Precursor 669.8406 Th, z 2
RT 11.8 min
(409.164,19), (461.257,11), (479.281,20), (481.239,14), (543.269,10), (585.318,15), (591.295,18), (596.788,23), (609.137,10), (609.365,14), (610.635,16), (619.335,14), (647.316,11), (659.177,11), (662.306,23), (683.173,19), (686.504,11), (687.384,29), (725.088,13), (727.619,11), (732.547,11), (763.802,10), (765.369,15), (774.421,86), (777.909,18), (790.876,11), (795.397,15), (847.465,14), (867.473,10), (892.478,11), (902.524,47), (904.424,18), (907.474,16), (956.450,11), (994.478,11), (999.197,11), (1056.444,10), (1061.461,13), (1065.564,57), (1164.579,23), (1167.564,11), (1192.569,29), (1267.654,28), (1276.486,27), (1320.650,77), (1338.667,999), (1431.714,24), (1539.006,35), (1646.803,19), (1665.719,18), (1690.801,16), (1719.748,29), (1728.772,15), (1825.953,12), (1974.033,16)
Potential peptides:
#1 ASDYKSAHKGFK - 99%
Share of listed intensity explained: 64% | Bond coverage: 7 of 11 | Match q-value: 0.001 | From protein: Myelin basic protein (Mbp, P02688) | Protein's organism: Rattus norvegicus | Neutral mass: 1337.667 Da
Explained peaks:
mz,ion
479.281,y(4)
596.788,b(11)²⁺
687.384,y(6)
774.421,y(7)
902.524,y(8)
1065.564,y(9)
1164.579,a(11)
1192.569,b(11)
1267.654,y(11)
1338.667,parent

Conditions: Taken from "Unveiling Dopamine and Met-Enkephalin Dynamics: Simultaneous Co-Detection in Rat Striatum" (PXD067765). Sample from Rattus norvegicus. Recorded for this sample: material: striatal slice releasate; extract: C18 microbead capture. There was no protease digestion in this experiment. These spectra were measured on timsTOF Pro 2.